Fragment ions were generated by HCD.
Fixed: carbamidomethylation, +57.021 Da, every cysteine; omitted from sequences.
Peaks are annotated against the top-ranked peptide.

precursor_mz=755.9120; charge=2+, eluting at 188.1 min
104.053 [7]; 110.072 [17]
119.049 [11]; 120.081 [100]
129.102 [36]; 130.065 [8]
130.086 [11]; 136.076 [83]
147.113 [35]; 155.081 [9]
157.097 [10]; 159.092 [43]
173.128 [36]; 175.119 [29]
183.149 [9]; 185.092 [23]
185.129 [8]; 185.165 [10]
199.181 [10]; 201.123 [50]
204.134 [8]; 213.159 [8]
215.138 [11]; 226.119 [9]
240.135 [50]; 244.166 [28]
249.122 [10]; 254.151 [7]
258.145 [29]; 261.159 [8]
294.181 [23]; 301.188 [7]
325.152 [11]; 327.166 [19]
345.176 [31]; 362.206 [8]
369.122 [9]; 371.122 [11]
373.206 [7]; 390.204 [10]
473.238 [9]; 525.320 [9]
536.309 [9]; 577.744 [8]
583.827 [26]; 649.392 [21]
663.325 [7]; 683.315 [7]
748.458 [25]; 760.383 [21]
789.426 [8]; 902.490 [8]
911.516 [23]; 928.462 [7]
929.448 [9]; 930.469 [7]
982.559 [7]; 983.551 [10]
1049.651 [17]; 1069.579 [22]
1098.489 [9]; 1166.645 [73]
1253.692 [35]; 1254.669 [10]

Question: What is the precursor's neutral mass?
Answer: 1509.809 Da, calculated as (m/z − 1.00728) × 2.

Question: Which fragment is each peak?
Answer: 147.11 y(1), 294.18 y(2), 536.31 y(4), 649.39 y(5), 748.46 y(6), 911.52 y(7), 982.56 y(8), 1069.58 y(9), 1166.65 y(10), 583.83 y(10)++, 258.15 b(3), 345.18 b(4), 129.10 y(1)-H2O, 130.09 y(1)-NH3, 240.14 b(3)-H2O, 327.17 b(4)-H2O, 157.10 internal SP-CO, 173.13 internal SI-CO, 185.09 internal SP, 185.17 internal VL-CO, 201.12 internal SI, 213.16 internal VL, 261.16 internal IF, 390.20 internal EIF, 120.08 imm F, 136.08 imm Y

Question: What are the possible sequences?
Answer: {"GSISPSAYVLEIFK": "confident"}

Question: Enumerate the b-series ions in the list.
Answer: b3 and b4.

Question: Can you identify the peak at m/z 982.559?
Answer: At m/z 982.559: y(8), corresponding to the last 8 residues (AYVLEIFK), charge 1+.